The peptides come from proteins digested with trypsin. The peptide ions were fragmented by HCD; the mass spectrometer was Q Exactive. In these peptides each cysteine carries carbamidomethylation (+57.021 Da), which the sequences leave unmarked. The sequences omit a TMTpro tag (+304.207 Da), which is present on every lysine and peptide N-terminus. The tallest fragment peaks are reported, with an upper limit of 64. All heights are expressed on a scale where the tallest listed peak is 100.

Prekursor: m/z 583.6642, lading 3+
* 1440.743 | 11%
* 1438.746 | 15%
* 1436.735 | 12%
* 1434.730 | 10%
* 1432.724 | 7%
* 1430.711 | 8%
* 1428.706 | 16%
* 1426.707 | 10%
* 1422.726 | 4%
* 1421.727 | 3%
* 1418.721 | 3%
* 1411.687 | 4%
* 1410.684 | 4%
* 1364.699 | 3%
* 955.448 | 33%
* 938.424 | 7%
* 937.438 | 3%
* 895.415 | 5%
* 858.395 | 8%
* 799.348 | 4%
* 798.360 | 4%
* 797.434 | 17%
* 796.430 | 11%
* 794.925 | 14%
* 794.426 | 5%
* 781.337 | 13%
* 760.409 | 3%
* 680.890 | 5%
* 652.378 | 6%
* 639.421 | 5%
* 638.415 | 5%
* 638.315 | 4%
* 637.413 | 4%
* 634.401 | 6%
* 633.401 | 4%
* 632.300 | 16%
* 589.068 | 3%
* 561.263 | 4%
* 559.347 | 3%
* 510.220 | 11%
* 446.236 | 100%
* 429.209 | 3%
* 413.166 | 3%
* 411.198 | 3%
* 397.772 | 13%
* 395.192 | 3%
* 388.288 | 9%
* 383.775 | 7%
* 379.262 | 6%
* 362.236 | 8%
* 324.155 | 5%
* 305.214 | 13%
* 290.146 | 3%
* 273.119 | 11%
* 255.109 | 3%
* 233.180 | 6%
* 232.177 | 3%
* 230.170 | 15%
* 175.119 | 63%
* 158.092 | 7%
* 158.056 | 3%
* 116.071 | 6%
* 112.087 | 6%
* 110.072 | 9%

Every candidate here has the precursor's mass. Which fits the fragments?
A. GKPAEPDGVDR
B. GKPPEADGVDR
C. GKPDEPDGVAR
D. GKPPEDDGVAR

It is B, GKPPEADGVDR. In terms of matched b and y ions, the counts are 10 for A, 12 for B, 5 for C and 7 for D.

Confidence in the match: 99%
Peak identities: y1 at 175.119 | y2 at 290.146 | y4 at 446.236 | y5 at 561.263 | y6 at 632.300 | y8 at 858.395 | y9 at 955.448 | b1 at 362.236 | b2 2+ at 397.772 | b5 2+ at 559.347 | b7 2+ at 652.378 | b8 2+ at 680.890 | y1-NH3 at 158.092 | y2-NH3 at 273.119 | y4-NH3 at 429.209 | y9-H2O at 937.438 | y9-NH3 at 938.424 | internal-PPE at 324.155 | internal-PPEA at 395.192 | internal-PEAD at 413.166 | internal-PPEAD at 510.220 | imm R-NH3 at 112.087 | tag ion at 305.214